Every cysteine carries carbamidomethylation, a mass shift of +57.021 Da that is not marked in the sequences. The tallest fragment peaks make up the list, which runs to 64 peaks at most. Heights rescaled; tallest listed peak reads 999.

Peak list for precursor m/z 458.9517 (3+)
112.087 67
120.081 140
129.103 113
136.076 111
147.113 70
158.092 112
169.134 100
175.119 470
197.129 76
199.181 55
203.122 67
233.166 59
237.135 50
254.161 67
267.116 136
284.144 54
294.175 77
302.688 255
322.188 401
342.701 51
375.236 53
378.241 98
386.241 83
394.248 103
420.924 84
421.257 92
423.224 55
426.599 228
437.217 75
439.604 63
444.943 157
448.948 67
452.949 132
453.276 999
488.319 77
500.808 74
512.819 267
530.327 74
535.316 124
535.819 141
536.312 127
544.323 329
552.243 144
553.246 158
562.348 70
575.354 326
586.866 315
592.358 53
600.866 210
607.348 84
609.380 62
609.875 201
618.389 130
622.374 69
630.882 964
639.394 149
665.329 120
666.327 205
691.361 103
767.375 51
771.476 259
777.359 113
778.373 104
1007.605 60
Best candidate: PPRPRPVSLSLR
Confidence: confident
Mods: none | Chemical formula: C61H107N21O15 | Share of listed intensity explained: 59% | Neutral mass: 1373.833 Da
Annotated peaks:
| m/z | ion |
|---|---|
| 175.119 | y1 +R |
| 375.236 | y3 +SL |
| 488.319 | y4 +L |
| 575.354 | y5 +S |
| 771.476 | y7 +PV |
| 386.241 | y7^2 |
| 512.819 | y9^2 +PR |
| 394.248 | y10^3 +R |
| 639.394 | y11^2 +P |
| 426.599 | y11^3 |
| 302.688 | b5^2 |
| 500.808 | b9^2 |
| 544.323 | b10^2 +S |
| 600.866 | b11^2 +L |
| 158.092 | y1-NH3 |
| 1007.605 | y9-NH3 |
| 630.882 | y11-NH3^2 |
| 294.175 | b5-NH3^2 |
| 342.701 | b6-NH3^2 |
| 535.316 | b10-H2O^2 |
| 592.358 | b11-NH3^2 |
| 452.949 | parent-H2O^3 |
| 453.276 | parent-NH3^3 |
| 169.134 | int PV-CO |
| 197.129 | int PV |
| 254.161 | int PR |
| 112.087 | Imm-R-NH3 |
| 535.819 | b10-H2O^2 13C |

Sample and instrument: Sample organism: Homo sapiens. Frag. method: HCD.